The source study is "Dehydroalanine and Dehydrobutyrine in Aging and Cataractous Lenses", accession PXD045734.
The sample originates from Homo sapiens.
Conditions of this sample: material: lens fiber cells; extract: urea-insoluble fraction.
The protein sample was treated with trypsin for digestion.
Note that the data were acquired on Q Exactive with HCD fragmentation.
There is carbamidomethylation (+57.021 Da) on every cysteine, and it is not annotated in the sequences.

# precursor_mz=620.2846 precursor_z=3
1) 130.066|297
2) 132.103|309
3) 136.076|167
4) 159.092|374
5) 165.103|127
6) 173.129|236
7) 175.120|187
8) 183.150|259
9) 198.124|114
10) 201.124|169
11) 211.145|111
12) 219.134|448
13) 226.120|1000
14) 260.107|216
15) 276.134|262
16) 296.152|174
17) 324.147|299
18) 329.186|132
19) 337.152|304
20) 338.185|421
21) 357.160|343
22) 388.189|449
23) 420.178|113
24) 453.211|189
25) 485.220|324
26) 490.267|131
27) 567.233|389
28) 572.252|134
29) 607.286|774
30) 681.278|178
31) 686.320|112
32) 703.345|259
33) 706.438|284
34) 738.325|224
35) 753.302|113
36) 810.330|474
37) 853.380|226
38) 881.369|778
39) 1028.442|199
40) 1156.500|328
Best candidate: HWNEWGAFQPQMQSL (99%)
Modifications: none
Calculated mass: 1857.8257 Da
Precursor mass error: +3.4 ppm
Intensity explained: 63%
Bonds covered: 9 of 14
Protein: Beta-crystallin B1 (CRYBB1, P53674)
Protein positions: 215-229
Species: Homo sapiens
Observed mass: 1857.832 Da
Peptide ends: one end was not made by the enzyme
Labelled peaks:
- 226.12: int. QP
- 881.37: b7
- 810.33: b6
- 219.13: y2
- 567.23: b4
- 159.09: immonium W
- 357.16: int. PQM
- 1156.50: b9
- 485.22: int. QPQM
- 132.10: y1
- 324.15: b2
- 276.13: int. FQ
- 703.35: y6
- 853.38: a7
- 260.11: int. QM
- 1028.44: b8
- 296.15: a2
- 201.12: y2-H2O
- 572.25: int. PQMQS
- 329.19: y3-H2O
- 198.12: int. QP-CO
- 753.30: b5
- 420.18: b3-H2O
- 686.32: y6-NH3